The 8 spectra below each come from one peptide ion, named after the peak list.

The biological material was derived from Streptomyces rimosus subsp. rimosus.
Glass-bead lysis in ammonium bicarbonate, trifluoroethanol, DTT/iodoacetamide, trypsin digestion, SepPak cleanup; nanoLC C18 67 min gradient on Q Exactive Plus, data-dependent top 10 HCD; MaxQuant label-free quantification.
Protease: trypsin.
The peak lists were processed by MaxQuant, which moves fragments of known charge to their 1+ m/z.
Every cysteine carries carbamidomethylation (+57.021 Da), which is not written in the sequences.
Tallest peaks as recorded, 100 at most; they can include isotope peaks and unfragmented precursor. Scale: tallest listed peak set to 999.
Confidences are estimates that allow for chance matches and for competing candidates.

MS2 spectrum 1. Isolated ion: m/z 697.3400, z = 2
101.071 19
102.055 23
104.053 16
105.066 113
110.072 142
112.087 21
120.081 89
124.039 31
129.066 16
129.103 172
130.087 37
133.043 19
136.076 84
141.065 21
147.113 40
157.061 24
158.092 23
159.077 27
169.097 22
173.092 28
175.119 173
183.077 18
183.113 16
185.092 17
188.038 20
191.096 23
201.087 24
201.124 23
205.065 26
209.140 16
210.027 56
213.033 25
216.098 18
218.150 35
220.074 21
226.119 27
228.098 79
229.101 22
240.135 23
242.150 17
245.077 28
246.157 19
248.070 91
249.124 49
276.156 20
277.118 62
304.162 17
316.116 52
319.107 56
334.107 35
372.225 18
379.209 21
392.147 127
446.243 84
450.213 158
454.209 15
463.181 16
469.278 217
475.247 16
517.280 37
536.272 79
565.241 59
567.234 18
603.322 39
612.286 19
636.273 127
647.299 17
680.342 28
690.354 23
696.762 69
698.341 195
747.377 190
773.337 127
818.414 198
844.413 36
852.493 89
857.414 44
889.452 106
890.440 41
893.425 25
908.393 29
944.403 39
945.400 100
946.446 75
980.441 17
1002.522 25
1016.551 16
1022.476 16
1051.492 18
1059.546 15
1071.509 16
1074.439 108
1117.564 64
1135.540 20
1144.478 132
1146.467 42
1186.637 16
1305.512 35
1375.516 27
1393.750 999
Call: FEDLAAGSGAASAAR (very strong)
Annotation:
- E immonium, 102.055
- R-NH3 immonium, 112.087
- F immonium, 120.081
- y1-NH3, 158.092
- y1, 175.119
- int. AGS, 216.098
- y2, 246.157
- a2, 249.124
- b2, 277.118
- b3, 392.147
- y7, 603.322
- b6, 647.299
- y8, 690.354
- y9, 747.377
- y10, 818.414
- y11, 889.452
- y13, 1117.564

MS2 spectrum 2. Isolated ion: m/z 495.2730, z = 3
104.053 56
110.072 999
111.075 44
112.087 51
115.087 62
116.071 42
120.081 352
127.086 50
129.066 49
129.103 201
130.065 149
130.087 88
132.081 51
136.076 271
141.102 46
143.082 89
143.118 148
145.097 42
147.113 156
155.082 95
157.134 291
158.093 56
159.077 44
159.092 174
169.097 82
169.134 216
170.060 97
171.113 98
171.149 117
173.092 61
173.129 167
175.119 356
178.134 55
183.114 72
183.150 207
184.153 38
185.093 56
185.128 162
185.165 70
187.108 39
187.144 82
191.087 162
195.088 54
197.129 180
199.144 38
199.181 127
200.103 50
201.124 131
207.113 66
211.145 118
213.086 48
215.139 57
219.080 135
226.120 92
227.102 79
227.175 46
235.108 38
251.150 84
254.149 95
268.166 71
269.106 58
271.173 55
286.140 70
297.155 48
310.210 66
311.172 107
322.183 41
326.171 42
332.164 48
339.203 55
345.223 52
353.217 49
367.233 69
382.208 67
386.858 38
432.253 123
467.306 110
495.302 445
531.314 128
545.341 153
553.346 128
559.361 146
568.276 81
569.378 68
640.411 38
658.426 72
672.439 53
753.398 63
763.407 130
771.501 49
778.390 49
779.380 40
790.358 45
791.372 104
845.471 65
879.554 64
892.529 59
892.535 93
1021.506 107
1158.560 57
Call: AIEEPVNSIVDAVK (strong)
Annotation:
- y1-H2O, 129.103
- y1-NH3, 130.087
- y1, 147.113
- a2, 157.134
- b2, 185.128
- y5, 531.314
- y8, 845.471

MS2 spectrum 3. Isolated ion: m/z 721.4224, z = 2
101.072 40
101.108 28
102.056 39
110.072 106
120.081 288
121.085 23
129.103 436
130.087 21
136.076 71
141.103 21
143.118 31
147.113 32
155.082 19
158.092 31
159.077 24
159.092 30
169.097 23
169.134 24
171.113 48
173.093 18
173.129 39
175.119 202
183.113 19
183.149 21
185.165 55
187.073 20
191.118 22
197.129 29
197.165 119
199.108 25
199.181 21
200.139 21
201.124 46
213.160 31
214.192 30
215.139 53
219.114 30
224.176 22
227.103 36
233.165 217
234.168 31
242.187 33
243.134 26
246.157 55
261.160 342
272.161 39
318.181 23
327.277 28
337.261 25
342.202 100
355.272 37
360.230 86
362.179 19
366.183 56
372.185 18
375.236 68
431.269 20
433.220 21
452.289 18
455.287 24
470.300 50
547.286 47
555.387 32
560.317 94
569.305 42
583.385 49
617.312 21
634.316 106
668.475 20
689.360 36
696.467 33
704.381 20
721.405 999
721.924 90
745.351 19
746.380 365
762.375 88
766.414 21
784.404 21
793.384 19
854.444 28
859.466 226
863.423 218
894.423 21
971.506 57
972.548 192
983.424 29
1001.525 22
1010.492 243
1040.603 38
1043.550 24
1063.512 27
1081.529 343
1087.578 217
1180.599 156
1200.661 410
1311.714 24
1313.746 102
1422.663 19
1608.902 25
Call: KILDLIGEGLTNR (very strong)
Annotation:
- a1, 101.108
- E immonium, 102.056
- y1-NH3, 158.092
- y1, 175.119
- a2, 214.192
- b2-H2O, 224.176
- b2, 242.187
- int. GLT, 272.161
- a3, 327.277
- b3-H2O, 337.261
- int. ILD, 342.202
- b3, 355.272
- b4-H2O, 452.289
- int. ILDL, 455.287
- b4, 470.300
- a5, 555.387
- y5, 560.317
- b5, 583.385
- a6, 668.475
- y6, 689.360
- b6, 696.467
- y7, 746.380
- y8, 859.466
- y9, 972.548
- y10, 1087.578
- y11, 1200.661
- y12, 1313.746

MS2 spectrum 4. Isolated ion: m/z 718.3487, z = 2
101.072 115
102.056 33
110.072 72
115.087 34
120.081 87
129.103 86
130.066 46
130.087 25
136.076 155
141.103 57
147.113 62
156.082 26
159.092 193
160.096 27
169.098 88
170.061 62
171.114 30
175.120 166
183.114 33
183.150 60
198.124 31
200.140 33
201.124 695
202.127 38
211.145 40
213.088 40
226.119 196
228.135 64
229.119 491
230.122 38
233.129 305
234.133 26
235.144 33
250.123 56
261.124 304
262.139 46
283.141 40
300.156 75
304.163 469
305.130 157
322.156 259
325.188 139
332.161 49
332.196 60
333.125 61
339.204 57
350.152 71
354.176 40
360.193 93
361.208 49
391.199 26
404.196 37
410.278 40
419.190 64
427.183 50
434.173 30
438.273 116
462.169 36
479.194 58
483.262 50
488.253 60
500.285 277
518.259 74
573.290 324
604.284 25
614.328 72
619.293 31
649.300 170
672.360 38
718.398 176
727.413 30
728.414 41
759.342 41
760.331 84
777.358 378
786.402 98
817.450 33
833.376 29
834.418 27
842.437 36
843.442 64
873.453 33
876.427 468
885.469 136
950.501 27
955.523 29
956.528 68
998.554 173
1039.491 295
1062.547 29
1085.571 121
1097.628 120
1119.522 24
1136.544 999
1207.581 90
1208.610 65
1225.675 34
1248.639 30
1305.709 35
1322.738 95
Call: DIAPYVQMVDER (very strong)
Annotation:
- Q immonium, 101.072
- E immonium, 102.056
- Y immonium, 136.076
- int. AP-CO, 141.103
- int. AP, 169.098
- y1, 175.120
- int. VQ-CO, 200.140
- a2, 201.124
- a2 M+1, 202.127
- int. VQ, 228.135
- b2, 229.119
- b2 M+1, 230.122
- int. PY-CO, 233.129
- int. PY-CO M+1, 234.133
- int. PY, 261.124
- b3, 300.156
- y2, 304.163
- int. APY, 332.161
- int. PYV, 360.193
- int. YVQ, 391.199
- y3, 419.190
- int. PYVQ, 488.253
- y4, 518.259
- int. PYVQM, 619.293
- y5, 649.300
- y6-H2O, 759.342
- y6-NH3, 760.331
- y6, 777.358
- y7, 876.427
- y8, 1039.491
- y9-NH3, 1119.522
- y9, 1136.544
- y10, 1207.581

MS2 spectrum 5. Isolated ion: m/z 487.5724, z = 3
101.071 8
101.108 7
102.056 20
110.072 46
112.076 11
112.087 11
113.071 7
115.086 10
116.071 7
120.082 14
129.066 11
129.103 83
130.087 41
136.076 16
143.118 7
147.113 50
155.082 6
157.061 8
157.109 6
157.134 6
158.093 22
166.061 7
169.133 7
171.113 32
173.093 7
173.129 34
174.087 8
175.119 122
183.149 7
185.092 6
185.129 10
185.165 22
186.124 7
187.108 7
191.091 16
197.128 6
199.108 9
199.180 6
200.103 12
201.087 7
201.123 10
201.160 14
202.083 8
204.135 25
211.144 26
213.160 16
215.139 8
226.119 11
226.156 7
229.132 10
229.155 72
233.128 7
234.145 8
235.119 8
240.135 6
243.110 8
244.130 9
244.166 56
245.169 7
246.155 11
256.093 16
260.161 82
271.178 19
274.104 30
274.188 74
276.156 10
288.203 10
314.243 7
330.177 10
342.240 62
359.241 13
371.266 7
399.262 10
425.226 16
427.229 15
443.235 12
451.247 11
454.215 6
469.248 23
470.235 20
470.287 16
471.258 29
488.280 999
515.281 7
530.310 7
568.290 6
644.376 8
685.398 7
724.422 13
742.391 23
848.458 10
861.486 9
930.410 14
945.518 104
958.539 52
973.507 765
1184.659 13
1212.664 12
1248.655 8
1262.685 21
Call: NSDGEPHTYLSIK (strong)
Annotation:
- K immonium, 101.108
- E immonium, 102.056
- H immonium, 110.072
- y1-H2O, 129.103
- y1-NH3, 130.087
- Y immonium, 136.076
- y1, 147.113
- a2, 174.087
- b2, 202.083
- y8-NH3 2+, 471.258
- y6, 724.422
- y7, 861.486
- y8, 958.539

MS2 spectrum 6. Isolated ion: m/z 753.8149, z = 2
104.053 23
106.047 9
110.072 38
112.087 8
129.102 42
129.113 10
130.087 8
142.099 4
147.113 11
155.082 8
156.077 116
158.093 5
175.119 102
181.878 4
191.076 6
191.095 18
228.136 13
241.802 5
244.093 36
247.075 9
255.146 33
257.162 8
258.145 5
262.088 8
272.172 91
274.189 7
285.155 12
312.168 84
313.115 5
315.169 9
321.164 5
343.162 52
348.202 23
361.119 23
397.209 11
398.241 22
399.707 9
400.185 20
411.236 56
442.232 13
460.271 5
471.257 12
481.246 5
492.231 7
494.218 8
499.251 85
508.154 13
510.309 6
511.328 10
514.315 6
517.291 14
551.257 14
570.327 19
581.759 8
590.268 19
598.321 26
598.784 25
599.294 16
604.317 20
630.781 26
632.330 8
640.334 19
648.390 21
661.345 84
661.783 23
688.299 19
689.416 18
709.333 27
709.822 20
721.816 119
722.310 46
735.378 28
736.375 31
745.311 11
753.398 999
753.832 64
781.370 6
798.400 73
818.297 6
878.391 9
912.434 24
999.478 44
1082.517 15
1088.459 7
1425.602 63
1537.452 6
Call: MDNM(ox)SNHGSGWVR (very strong)
Annotation:
- M immonium, 104.053
- H immonium, 110.072
- R-NH3 immonium, 112.087
- R immonium, 129.113
- y1-NH3, 158.093
- y1, 175.119
- b2, 247.075
- y2-NH3, 257.162
- y2, 274.189
- b3, 361.119
- y7 2+, 399.707
- y3, 460.271
- b4, 508.154
- y4, 517.291
- y11-CH4SO 2+, 598.784
- y5, 604.317
- y11 2+, 630.781
- y6, 661.345
- y12 2+, 688.299
- parent-CH4SO 2+, 721.816
- parent-NH3 2+, 745.311
- y7-NH3, 781.370
- y7, 798.400
- y8, 912.434
- y9, 999.478
- y10-CH4SO, 1082.517

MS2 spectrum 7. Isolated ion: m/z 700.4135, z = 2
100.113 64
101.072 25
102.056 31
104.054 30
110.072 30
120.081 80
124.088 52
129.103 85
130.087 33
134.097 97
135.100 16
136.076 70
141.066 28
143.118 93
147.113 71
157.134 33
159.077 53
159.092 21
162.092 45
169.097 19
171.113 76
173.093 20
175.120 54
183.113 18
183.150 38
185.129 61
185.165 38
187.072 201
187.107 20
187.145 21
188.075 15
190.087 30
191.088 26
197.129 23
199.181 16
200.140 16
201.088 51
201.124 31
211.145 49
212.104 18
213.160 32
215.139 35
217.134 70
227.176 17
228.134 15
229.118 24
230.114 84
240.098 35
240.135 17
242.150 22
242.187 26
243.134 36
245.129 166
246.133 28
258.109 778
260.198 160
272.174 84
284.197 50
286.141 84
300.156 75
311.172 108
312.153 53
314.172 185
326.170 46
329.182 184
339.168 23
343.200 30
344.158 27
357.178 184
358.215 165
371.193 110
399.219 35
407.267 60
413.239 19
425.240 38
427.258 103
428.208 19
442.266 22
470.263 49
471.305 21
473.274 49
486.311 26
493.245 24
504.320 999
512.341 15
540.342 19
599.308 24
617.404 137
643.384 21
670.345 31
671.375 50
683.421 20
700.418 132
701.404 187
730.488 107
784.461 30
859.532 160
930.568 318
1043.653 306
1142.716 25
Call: ADAVLAELLPFLK (very strong)
Annotation:
- E immonium, 102.056
- F immonium, 120.081
- y1-H2O, 129.103
- y1-NH3, 130.087
- int. AV-CO, 143.118
- y1, 147.113
- int. LA-CO, 157.134
- a2, 159.077
- int. AV, 171.113
- int. AE-CO, 173.093
- int. LP-CO, 183.150
- int. LA, 185.129
- int. VL-CO, 185.165
- b2, 187.072
- b2 M+1, 188.075
- int. LL-CO, 199.181
- int. AE, 201.088
- int. LP, 211.145
- int. VL, 213.160
- int. EL-CO, 215.139
- int. PF-CO, 217.134
- int. LL, 227.176
- a3, 230.114
- b3-H2O, 240.098
- y2-H2O, 242.187
- int. EL, 243.134
- int. PF, 245.129
- int. PF M+1, 246.133
- b3, 258.109
- y2, 260.198
- int. AVL, 284.197
- int. DAV, 286.141
- int. LAE, 314.172
- a4, 329.182
- b4-H2O, 339.168
- b4, 357.178
- int. LPF, 358.215
- y3, 407.267
- int. VLAE, 413.239
- int. LAEL, 427.258
- a5, 442.266
- b5, 470.263
- y4-H2O, 486.311
- y4, 504.320
- y5, 617.404
- b7, 670.345
- parent 2+, 700.418
- y6, 730.488
- y7, 859.532
- y8, 930.568
- y9, 1043.653
- y10, 1142.716

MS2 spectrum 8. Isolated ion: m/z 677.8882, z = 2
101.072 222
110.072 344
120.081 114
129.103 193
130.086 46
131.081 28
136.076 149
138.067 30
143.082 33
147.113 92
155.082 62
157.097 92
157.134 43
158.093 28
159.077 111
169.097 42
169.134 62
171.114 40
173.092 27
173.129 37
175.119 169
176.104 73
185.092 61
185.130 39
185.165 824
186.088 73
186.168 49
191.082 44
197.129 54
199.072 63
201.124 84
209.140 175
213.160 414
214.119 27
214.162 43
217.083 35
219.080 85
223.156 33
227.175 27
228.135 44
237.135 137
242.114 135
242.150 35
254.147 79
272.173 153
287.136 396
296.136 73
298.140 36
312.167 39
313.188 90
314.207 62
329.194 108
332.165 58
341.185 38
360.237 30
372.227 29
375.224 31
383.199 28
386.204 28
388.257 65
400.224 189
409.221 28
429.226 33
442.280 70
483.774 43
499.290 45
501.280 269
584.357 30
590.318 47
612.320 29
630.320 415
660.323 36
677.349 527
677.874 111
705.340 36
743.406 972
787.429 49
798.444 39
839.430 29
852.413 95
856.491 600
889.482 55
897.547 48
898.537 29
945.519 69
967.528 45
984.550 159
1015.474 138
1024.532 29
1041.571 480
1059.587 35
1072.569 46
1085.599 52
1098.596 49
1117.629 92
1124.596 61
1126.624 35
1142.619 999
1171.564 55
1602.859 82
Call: LVTGQILETAGPR (very strong)
Annotation:
- Q immonium, 101.072
- int. TG-CO, 131.081
- int. GP, 155.082
- y1-NH3, 158.093
- int. TG, 159.077
- int. TA, 173.092
- int. VT-CO, 173.129
- y1, 175.119
- a2, 185.165
- int. GQ, 186.088
- a2 M+1, 186.168
- int. VT, 201.124
- b2, 213.160
- b2 M+1, 214.162
- int. IL, 227.175
- int. QI, 242.150
- y2, 272.173
- int. TGQ, 287.136
- y3-NH3, 312.167
- b3, 314.207
- y3, 329.194
- int. VTGQ, 386.204
- y9-H2O 2+, 483.774
- b5, 499.290
- y5, 501.280
- y6, 630.320
- y7, 743.406
- y8, 856.491
- y9-NH3, 967.528
- y9, 984.550
- y10, 1041.571
- y11, 1142.619